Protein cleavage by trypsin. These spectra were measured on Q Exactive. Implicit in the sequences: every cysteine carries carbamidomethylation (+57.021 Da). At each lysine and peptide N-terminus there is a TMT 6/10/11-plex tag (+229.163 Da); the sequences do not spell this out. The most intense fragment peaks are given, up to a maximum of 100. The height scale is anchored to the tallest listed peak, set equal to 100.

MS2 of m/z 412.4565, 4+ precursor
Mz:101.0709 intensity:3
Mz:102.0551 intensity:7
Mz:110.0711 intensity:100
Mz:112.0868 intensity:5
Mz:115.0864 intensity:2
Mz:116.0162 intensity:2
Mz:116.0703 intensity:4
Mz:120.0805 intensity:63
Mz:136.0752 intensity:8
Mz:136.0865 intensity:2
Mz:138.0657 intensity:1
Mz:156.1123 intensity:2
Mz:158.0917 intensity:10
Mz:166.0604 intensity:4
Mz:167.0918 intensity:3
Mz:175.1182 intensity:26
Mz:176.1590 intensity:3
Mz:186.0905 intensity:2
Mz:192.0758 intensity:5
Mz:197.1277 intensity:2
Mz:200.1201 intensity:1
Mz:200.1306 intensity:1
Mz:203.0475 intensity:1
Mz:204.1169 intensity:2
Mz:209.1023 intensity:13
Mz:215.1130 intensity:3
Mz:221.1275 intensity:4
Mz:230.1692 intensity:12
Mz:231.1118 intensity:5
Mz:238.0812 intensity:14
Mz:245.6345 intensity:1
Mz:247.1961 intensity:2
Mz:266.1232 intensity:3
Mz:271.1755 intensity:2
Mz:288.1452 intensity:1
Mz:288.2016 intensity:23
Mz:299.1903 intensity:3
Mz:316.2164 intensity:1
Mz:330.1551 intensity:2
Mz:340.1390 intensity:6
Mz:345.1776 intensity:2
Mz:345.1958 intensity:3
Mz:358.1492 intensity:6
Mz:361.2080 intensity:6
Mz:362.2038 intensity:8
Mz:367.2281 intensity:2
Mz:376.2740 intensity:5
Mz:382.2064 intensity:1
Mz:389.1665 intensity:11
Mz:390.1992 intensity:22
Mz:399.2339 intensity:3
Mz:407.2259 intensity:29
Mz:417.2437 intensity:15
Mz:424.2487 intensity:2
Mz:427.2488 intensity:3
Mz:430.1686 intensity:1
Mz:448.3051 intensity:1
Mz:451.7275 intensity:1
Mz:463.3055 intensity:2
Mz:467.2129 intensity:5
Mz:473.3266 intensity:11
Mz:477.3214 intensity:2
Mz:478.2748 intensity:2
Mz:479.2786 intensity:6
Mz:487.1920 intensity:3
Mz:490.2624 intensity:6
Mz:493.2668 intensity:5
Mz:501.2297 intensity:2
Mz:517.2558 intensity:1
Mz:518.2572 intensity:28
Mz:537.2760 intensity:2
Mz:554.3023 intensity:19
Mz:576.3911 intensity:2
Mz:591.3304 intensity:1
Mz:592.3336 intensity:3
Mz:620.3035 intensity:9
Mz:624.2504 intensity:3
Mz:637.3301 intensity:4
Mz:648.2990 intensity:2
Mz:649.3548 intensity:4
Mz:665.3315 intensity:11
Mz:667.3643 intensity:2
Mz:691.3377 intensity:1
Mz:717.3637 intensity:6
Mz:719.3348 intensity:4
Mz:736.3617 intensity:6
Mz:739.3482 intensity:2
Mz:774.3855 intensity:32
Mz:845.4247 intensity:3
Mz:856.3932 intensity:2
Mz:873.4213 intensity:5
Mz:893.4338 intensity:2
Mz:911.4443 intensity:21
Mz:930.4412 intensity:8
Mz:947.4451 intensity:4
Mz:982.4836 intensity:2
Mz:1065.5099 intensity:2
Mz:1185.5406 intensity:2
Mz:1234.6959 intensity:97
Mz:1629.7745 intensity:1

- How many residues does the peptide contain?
  A total of 11 residues.

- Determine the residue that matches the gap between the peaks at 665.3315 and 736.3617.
  The distance between the peaks is 71.0302, which fits the residue mass of alanine (A), 71.0371.

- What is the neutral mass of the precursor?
  Neutral mass = 4 × (m/z − 1.00728) = 1645.797 Da.

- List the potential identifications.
  * CQFAHGYHELR: 0.99

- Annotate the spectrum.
  y(1) 175.1182
y(2) 288.2016
y(3) 417.2437
y(4) 554.3023
y(5) 717.3637
y(6) 774.3855
y(7) 911.4443
y(8) 982.4836
b(1) 390.1992
b(2) 518.2572
b(3) 665.3315
b(4) 736.3617
b(5) 873.4213
b(6) 930.4412
y(1)-NH3 158.0917
y(2)-NH3 271.1755
y(3)-H2O 399.2339
y(3)-H2O++ 200.1201
y(4)-NH3 537.2760
y(7)-H2O 893.4338
y(10)-H2O++ 620.3035
b(2)-NH3 501.2297
b(3)-NH3 648.2990
b(4)-NH3 719.3348
b(5)-NH3 856.3932
a(1) 362.2038
a(2) 490.2624
a(3) 637.3301
a(5) 845.4247
int AH 209.1023
int AHG 266.1232
int HGY 358.1492
int YHE 430.1686
int GYHE 487.1920
immonium Q 101.0709
immonium E 102.0551
immonium H 110.0711
immonium R-NH3 112.0868
immonium F 120.0805
immonium Y 136.0752
tag ion 230.1692

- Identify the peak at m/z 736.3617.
  m/z 736.3617 is due to b(4), that is, the first 4 residues (CQFA), charge 1+.

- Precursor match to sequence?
  A theoretical m/z of 412.4569 puts the error at -1.1 ppm.